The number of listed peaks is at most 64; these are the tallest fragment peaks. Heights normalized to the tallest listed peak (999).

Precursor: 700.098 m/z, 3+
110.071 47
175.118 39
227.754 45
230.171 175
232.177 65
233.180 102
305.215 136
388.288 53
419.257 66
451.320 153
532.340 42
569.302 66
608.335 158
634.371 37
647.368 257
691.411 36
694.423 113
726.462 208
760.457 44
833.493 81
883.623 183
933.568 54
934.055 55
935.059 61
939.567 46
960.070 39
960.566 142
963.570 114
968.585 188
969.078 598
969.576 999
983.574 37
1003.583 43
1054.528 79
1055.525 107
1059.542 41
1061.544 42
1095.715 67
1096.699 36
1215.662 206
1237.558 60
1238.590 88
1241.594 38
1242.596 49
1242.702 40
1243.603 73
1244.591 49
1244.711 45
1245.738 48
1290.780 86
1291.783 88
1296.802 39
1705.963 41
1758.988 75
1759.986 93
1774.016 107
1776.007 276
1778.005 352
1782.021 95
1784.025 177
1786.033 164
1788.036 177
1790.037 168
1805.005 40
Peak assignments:
305.215: tag ion
419.257: b1
451.320: y1
532.340: b2
608.335: b8^2
647.368: b3
694.423: precursor-NH3^3
726.462: y7^2
760.457: b4
883.623: y2
1003.583: b6
1215.662: b8
First choice: (tmtpro)-NLDISRPDK(tmtpro)K(tmtpro) [almost certain]
Modifications: a TMTpro tag on the N-terminus, a TMTpro tag on K9 and a TMTpro tag on K10; Chemical formula: C74[13C]21H163N19[15N]6O26; Monoisotopic mass: 2097.2728 Da; Cleavages seen: 7 of 9; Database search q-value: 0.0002; Organism: Homo sapiens; Neutral mass: 2097.272 Da; Residues whose order the peaks leave open: S5-R6, P7-D8

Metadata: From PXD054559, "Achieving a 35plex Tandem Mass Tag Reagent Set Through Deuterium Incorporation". Origin (species): Homo sapiens. Sample details: material: cells. Peptides were generated by digestion with trypsin. Fragmentation method: HCD.